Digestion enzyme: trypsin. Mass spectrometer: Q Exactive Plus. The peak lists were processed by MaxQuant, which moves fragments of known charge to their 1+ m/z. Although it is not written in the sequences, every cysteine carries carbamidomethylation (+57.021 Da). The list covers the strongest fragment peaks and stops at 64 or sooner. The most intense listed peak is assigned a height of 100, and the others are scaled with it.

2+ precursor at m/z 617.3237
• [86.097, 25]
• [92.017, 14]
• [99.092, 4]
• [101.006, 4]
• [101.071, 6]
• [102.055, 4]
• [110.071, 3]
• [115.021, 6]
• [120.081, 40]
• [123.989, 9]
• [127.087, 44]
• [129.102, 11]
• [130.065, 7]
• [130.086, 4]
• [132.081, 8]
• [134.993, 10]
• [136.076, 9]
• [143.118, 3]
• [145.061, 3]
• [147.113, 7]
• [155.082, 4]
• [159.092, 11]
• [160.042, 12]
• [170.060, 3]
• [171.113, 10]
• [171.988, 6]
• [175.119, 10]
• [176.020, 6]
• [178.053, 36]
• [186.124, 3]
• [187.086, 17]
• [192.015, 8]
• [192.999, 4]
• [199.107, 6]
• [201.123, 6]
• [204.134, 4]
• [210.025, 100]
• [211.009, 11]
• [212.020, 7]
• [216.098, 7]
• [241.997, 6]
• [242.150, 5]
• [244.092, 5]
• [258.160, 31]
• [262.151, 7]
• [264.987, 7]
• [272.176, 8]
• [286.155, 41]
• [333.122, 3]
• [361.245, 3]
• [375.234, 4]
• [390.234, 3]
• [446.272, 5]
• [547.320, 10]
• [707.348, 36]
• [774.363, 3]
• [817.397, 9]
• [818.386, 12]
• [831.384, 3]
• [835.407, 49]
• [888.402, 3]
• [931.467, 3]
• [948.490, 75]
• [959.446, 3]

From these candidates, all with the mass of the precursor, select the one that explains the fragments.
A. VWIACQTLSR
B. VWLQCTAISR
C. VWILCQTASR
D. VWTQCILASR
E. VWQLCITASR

B
The number of matched b and y ions is 6 for A, 9 for B, 5 for C, 5 for D and 6 for E.

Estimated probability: 0.99
Peak assignments:
86.097  imm(L/I)
101.071  imm(Q)
159.092  imm(W)
175.119  y1+
258.160  a2+
262.151  y2+
286.155  b2+
333.122  int. CTA
375.234  y3+
446.272  y4+
547.320  y5+
707.348  y6+
817.397  y7-H2O+
818.386  y7-NH3+
835.407  y7+
931.467  y8-NH3+
948.490  y8+